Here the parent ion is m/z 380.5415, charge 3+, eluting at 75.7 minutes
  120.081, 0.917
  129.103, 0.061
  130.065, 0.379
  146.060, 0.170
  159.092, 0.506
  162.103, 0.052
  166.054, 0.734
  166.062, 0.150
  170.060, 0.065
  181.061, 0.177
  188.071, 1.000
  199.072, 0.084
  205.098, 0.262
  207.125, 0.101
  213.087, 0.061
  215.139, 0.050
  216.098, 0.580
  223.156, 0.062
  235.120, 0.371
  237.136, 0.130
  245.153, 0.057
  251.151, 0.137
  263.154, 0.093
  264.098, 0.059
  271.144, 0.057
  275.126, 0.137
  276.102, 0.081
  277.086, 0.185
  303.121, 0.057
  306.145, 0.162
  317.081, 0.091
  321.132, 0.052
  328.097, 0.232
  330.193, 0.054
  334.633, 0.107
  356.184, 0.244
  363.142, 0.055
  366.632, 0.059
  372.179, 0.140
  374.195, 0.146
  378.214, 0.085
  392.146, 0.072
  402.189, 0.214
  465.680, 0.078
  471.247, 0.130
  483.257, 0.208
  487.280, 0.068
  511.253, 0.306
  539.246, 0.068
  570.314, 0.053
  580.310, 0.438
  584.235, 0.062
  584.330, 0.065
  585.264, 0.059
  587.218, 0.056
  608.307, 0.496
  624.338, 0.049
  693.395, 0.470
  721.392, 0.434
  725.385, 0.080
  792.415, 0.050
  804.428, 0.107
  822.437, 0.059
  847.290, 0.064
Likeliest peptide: LPHHVHLTW
Probability: 0.90
Mods: none
Calculated monoisotopic mass: 1138.6036 Da
Intensity explained: 17%
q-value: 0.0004
Taxon: Homo sapiens
Order taken from the database: L1-H3, H4-V5
Fragment matches: 159.092 = Imm-W, 205.098 = y1, 306.145 = y2, 330.193 = b3-H2O, 570.314 = parent^2+, 584.330 = b5, 693.395 = a6, 721.392 = b6, 792.415 = y6

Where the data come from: Origin (species): Homo sapiens. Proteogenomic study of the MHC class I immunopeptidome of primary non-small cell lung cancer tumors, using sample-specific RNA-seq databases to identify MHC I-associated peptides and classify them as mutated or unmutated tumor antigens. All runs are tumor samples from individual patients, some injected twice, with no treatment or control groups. The sample: material: lung tumor tissue; clinical group: non-small cell lung carcinoma; extract: MHC class I immunoprecipitation (W6/32), eluted peptides. Digestion enzyme: none used. Tandem mass spectra were obtained on orbitrap.